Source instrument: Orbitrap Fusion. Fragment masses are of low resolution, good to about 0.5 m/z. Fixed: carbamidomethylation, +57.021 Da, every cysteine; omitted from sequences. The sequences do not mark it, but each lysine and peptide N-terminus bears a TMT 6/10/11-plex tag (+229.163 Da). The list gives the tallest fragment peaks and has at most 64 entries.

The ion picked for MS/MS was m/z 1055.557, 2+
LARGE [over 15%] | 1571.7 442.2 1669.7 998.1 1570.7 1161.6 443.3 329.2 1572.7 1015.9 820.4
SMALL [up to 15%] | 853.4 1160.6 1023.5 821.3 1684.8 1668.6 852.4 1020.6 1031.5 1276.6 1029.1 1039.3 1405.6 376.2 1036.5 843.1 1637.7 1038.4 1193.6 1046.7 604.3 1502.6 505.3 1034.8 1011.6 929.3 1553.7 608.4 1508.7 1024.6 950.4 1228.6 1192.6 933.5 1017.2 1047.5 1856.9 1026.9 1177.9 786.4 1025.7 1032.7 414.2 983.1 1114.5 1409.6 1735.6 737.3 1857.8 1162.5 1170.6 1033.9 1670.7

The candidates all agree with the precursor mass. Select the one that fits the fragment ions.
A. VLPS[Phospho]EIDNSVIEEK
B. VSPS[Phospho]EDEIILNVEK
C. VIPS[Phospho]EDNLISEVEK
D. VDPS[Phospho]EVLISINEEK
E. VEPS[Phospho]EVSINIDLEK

Choose C, VIPS[Phospho]EDNLISEVEK. For the b and y ions, the match counts are 11 for A, 4 for B, 14 for C, 4 for D and 5 for E.

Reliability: 0.99
Interpreted peaks: 376.2 y1, 505.3 y2, 604.3 y3, 820.4 y5, 933.5 y6, 1160.6 y8, 1571.7 y11, 1668.6 y12, 329.2 b1, 442.2 b2, 950.4 b6, 1553.7 y11-H2O, 1570.7 y12-H3PO4, 608.4 b4-H3PO4, 737.3 b5-H3PO4, 852.4 b6-H3PO4, 1047.5 b7-NH3, 1192.6 b9-H3PO4, 414.2 a2, 1036.5 a7, 443.3 b2 13C, 1572.7 y11 13C